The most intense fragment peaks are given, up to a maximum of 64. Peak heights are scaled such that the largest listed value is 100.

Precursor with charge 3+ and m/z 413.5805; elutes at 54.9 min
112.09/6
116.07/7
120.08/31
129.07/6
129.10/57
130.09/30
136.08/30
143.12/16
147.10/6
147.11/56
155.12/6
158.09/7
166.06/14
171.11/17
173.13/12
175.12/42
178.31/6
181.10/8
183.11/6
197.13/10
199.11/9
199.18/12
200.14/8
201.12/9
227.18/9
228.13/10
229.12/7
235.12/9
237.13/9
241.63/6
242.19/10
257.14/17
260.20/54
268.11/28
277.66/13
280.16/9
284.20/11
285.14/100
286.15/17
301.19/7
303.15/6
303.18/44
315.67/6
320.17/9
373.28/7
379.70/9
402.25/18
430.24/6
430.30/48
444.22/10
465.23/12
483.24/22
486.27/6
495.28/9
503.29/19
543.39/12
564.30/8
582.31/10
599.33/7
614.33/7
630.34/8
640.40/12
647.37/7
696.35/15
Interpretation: FHPTVNLGILK
Match confidence: 99%
Mods: none | Elemental formula: C59H95N15O14 | Calculated mass: 1237.7183 Da | Precursor error: +1.1 ppm | Explained intensity: 60% | Cleavages seen: 8 of 10
Annotation:
120.08 imm. F
129.10 y1-H2O
130.09 y1-NH3
143.12 LG-CO internal
147.11 y1
171.11 LG internal
173.13 TV-CO internal
181.10 PT-H2O internal
183.11 TV-H2O internal
199.11 PT internal
199.18 IL-CO internal
200.14 NL-CO internal
201.12 TV internal
227.18 IL internal
228.13 NL internal
235.12 HP internal
242.19 y2-H2O
257.14 a2
260.20 y2
284.20 LGI internal
285.14 b2
373.28 y3
430.30 y4
465.23 b4-H2O
483.24 b4
543.39 y5
582.31 b5
640.40 y6-NH3
696.35 b6

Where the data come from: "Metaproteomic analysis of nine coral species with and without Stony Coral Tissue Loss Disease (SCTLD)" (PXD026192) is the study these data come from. Coral skeleton with tissue was lysed in 5% SDS by brushing and tip sonication, then reduced (DTT), alkylated (CAA) and trypsin-digested on micro S-traps; label-free bottom-up LC-MS/MS on an Orbitrap Fusion Lumos. Sample details: organism: Pseudodiploria strigosa; material: coral nubbin (tissue with skeleton). The proteins had been digested by trypsin. The peptides were measured on Orbitrap Fusion Lumos.